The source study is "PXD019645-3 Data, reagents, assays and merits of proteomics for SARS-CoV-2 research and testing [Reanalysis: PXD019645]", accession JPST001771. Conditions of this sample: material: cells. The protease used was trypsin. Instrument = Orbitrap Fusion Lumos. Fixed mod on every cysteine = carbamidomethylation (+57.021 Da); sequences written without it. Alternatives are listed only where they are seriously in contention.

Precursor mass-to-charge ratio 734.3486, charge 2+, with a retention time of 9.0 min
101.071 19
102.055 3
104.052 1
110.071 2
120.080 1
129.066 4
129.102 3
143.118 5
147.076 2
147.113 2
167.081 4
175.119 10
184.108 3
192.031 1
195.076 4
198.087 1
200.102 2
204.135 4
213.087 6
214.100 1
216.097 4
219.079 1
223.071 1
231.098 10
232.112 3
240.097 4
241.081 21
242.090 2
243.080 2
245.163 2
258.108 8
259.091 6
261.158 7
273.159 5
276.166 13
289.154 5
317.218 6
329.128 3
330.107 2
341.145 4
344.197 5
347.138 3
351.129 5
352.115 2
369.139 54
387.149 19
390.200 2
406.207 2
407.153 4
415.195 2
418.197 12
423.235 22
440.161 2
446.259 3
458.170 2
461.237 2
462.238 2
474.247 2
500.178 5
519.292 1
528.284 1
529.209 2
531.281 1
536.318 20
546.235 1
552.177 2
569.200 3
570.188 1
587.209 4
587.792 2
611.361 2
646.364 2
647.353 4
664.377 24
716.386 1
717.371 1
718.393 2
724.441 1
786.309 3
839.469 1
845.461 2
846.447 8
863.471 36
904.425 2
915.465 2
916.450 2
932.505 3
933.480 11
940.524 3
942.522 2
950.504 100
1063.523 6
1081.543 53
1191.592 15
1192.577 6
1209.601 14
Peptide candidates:
- EEQMSQAQLFTR | very high
Mods: none | Calculated mass: 1466.6824 Da | Precursor error: +0.2 ppm | Bond coverage: 9 of 11 | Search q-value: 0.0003 | Measured neutral mass: 1466.683 Da | Order not shown by the fragments: Q6-A7
Ions assigned:
immonium Q 101.071
a1 102.055
immonium M 104.052
immonium F 120.080
y1 175.119
int. SQ-H2O 198.087
int. QA 200.102
int. SQ 216.097
int. MS 219.079
a2 231.098
int. EQ-H2O 240.097
b2-H2O 241.081
int. EQ 258.108
b2 259.091
int. LF 261.158
y2 276.166
int. QMS-H2O 329.128
int. QMS 347.138
b3-H2O 369.139
b3 387.149
y3-NH3 406.207
int. SQAQ 415.195
y3 423.235
b4-H2O 500.178
y4-NH3 519.292
y4 536.318
b5-H2O 587.209
y5-H2O 646.364
y5-NH3 647.353
y5 664.377
y6-NH3 718.393
b7-H2O 786.309
y7-H2O 845.461
y7-NH3 846.447
y7 863.471
y8-NH3 933.480
y8 950.504
y9 1081.543
y10-H2O 1191.592
y10-NH3 1192.577
y10 1209.601